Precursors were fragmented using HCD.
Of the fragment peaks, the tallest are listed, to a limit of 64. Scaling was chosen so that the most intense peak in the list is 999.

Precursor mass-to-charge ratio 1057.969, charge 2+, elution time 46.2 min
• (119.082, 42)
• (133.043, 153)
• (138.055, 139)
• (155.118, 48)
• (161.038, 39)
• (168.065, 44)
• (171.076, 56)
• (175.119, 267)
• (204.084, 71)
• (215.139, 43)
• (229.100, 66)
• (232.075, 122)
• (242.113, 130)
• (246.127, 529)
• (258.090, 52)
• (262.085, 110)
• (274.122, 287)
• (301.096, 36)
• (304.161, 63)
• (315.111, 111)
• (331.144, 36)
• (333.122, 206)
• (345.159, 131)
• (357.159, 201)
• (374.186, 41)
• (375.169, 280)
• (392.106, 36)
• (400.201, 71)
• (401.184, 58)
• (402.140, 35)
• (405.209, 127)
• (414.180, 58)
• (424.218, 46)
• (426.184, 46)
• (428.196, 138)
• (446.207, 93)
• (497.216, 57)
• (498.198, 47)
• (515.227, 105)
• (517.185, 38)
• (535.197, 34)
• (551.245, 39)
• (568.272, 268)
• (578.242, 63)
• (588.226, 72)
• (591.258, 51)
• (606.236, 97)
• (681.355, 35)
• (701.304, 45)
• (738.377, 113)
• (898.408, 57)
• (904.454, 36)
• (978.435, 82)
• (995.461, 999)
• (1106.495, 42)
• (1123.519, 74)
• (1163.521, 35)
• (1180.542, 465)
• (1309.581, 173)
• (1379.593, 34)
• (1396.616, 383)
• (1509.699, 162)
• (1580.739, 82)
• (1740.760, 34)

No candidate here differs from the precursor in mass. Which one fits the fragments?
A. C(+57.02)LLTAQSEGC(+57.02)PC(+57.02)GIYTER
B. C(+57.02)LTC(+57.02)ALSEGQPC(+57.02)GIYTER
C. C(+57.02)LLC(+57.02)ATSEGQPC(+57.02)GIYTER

B, that is, C(+57.02)LTC(+57.02)ALSEGQPC(+57.02)GIYTER. A count of matched b and y ions gives 10 for A, 19 for B and 13 for C.

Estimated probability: 99%
Identified fragments:
ion	m/z
y8	995.461
a2	246.127
y10	1180.542
y12	1396.616
b2	274.122
b3	375.169
y4	568.272
y1	175.119
int. TC(+57.02)A	333.122
b3-H2O	357.159
y11	1309.581
y13	1509.699
a1	133.043
int. PC(+57.02)GI	428.196
int. C(+57.02)AL	345.159
y3	405.209
int. C(+57.02)A	232.075
y6	738.377
int. PC(+57.02)G	315.111
int. TC(+57.02)	262.085
b5	606.236
int. LTC(+57.02)A	446.207
y14	1580.739
y8-NH3	978.435
y9	1123.519
b5-H2O	588.226
a5	578.242
y2	304.161
y7	898.408
int. PC(+57.02)	258.090
int. PC(+57.02)GIY	591.258
b6-H2O	701.304
int. LT	215.139
y9-NH3	1106.495
y4-NH3	551.245
b4-H2O	517.185
int. C(+57.02)GI	331.144
y10-NH3	1163.521
y5	681.355
b4	535.197
y15	1740.760
y12-NH3	1379.593